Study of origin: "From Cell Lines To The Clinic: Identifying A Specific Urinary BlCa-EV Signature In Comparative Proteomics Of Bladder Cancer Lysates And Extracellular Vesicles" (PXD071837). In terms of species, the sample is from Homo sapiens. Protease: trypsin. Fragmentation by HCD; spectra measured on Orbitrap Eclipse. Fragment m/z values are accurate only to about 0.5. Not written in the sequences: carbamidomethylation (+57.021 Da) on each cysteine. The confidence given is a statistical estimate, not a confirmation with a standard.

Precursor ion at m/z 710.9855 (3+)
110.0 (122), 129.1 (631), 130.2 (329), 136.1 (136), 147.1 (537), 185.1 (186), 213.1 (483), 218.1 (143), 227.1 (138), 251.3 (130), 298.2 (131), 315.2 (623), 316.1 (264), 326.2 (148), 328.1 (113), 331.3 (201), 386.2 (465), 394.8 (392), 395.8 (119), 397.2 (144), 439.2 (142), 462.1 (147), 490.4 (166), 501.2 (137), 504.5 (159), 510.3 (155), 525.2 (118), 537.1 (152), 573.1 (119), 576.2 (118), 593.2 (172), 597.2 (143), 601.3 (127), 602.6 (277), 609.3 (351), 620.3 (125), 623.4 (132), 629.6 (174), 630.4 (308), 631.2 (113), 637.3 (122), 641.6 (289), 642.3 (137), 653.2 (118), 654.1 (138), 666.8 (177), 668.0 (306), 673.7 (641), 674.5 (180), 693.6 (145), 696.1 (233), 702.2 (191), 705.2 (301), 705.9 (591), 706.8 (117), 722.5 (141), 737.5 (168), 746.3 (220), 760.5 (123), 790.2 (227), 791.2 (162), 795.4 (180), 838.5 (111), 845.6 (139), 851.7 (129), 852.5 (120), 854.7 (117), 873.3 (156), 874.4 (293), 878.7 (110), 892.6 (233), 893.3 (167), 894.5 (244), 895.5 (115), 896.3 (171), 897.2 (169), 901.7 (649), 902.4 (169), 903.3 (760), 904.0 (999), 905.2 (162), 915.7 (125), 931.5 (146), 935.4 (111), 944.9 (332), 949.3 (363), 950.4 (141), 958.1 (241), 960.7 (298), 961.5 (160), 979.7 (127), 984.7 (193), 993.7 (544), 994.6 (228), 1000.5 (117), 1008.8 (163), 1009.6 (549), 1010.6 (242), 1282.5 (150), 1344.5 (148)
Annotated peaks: 147.1 -> y1, 510.3 -> y4, 668.0 -> y17³⁺, 501.2 -> b5, 251.3 -> b5²⁺, 845.6 -> b8, 573.1 -> b10²⁺, 673.7 -> b12²⁺, 949.3 -> b16²⁺, 129.1 -> y1-H2O, 326.2 -> b3-NH3, 315.2 -> a3, 630.4 -> b11²⁺ or b6, 705.2 -> p-H2O³⁺
Best candidate: ERGGTEQSLWDSQM[Oxidation]EFSK 0.70; or SVASNQSEM[Oxidation]EFSSLQDMPK 0.25
The evidence is split between these peptides.
Measured neutral mass: 2129.935 Da